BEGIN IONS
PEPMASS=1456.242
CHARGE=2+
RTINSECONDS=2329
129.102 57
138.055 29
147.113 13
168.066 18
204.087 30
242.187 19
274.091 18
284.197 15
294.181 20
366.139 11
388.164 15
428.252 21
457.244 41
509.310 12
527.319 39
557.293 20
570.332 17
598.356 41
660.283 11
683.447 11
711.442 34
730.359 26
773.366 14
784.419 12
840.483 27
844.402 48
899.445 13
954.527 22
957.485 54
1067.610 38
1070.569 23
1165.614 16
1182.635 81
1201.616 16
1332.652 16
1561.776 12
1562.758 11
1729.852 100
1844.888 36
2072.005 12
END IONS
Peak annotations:
- y1-H2O, 129.102
- y1, 147.113
- int IK, 242.187
- b3, 284.197
- y2, 294.181
- int LNC(cam), 388.164
- int IKDA, 428.252
- y3, 457.244
- b5-H2O, 509.310
- b5, 527.319
- y4, 570.332
- b6, 598.356
- int PATQMM, 660.283
- a7, 683.447
- b7, 711.442
- y5, 730.359
- b8, 840.483
- y6, 844.402
- b9, 954.527
- y7, 957.485
- b10, 1067.610
- y8, 1070.569
- b11-NH3, 1165.614
- b11, 1182.635
- y9, 1201.616
- y10, 1332.652
- y14, 1729.852
- y15, 1844.888
- y17, 2072.005
Top candidate: GLIKDALENIDPATQMMILNC(cam)IYFK (firm)
Modified residues: carbamidomethylation on C21 | Molecular formula: C130H211N31O38S3 | Calculated mass: 2910.4693 Da | Stretches of unproven order: G1-I3, K4-D5, P12-Q15

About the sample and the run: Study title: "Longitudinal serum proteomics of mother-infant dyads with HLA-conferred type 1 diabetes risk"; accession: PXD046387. Source organism: Homo sapiens. The sample: material: serum; clinical group: HLA-conferred type 1 diabetes risk; time: time of delivery. Cleaved with trypsin. For these measurements the instrument was Q Exactive HF and fragmentation was done by HCD.